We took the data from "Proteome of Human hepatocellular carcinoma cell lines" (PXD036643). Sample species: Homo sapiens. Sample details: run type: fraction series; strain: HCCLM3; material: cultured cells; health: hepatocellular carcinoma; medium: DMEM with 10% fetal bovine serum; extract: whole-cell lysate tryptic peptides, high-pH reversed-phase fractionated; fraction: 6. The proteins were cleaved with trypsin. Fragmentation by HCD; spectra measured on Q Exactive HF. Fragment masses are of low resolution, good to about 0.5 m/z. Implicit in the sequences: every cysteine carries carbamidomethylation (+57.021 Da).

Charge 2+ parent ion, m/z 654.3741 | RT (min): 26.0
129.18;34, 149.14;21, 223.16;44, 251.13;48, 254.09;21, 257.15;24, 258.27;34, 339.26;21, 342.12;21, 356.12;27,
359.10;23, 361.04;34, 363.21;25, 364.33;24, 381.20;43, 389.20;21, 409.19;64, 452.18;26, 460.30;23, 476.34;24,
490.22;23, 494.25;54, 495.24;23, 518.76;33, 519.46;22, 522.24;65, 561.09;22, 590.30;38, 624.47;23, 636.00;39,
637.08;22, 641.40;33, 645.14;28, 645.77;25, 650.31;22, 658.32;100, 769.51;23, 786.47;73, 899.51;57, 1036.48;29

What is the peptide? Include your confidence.
GTLHLKPTANQK
Reliability: 0.99

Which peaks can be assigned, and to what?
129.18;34 [unknown], 149.14;21 [unknown], 223.16;44 [unknown], 251.13;48 [unknown], 254.09;21 [b3-18], 257.15;24 [y2-18], 258.27;34 [unknown], 339.26;21 [unknown], 342.12;21 [unknown], 356.12;27 [unknown],
359.10;23 [unknown], 361.04;34 [unknown], 363.21;25 [unknown], 364.33;24 [unknown], 381.20;43 [a4], 389.20;21 [y3], 409.19;64 [b4], 452.18;26 [unknown], 460.30;23 [y4], 476.34;24 [unknown],
490.22;23 [unknown], 494.25;54 [a5], 495.24;23 [unknown], 518.76;33 [y9^2], 519.46;22 [unknown], 522.24;65 [b5], 561.09;22 [unknown], 590.30;38 [unknown], 624.47;23 [unknown], 636.00;39 [unknown],
637.08;22 [unknown], 641.40;33 [unknown], 645.14;28 [parent-18^2], 645.77;25 [unknown], 650.31;22 [b6], 658.32;100 [y6], 769.51;23 [unknown], 786.47;73 [y7], 899.51;57 [y8], 1036.48;29 [y9]